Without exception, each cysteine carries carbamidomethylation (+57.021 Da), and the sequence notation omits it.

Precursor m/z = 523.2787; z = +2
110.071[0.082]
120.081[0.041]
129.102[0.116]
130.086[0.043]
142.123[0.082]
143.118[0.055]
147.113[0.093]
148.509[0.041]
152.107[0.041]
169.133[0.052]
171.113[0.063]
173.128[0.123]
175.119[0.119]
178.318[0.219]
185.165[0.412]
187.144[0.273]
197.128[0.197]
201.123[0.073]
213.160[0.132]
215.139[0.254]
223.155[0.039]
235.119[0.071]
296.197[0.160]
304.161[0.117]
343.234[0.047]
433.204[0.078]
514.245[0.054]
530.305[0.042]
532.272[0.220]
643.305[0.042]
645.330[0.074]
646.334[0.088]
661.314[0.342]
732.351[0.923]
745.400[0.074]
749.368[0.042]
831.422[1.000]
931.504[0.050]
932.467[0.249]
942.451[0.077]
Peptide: LTVAEVEER
ID confidence: high
Not ruled out: none found
Modified residues: none
Chemical formula: C44H76N12O17
Precursor mass error: -2.2 ppm
Intensity explained: 68%
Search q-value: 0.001
Peak annotations:
110.071[0.082] unknown
120.081[0.041] unknown
129.102[0.116] unknown
130.086[0.043] unknown
142.123[0.082] unknown
143.118[0.055] internal-VA-CO
147.113[0.093] unknown
148.509[0.041] unknown
152.107[0.041] unknown
169.133[0.052] unknown
171.113[0.063] internal-VA
173.128[0.123] internal-TV-CO
175.119[0.119] y1
178.318[0.219] unknown
185.165[0.412] unknown
187.144[0.273] a2
197.128[0.197] b2-H2O
201.123[0.073] internal-TV
213.160[0.132] unknown
215.139[0.254] b2
223.155[0.039] unknown
235.119[0.071] unknown
296.197[0.160] b3-H2O
304.161[0.117] y2
343.234[0.047] unknown
433.204[0.078] y3
514.245[0.054] unknown
530.305[0.042] unknown
532.272[0.220] y4
643.305[0.042] y5-H2O
645.330[0.074] unknown
646.334[0.088] unknown
661.314[0.342] y5
732.351[0.923] y6
745.400[0.074] unknown
749.368[0.042] unknown
831.422[1.000] y7
931.504[0.050] unknown
932.467[0.249] y8
942.451[0.077] unknown

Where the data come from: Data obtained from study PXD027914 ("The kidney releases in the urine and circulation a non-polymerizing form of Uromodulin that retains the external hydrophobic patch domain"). Experimental condition: organism: Homo sapiens; method: Orbitrap Fusion Lumos, trypsin digest, EThcD. The protein sample was treated with trypsin for digestion. For these spectra the fragmentation method was HCD.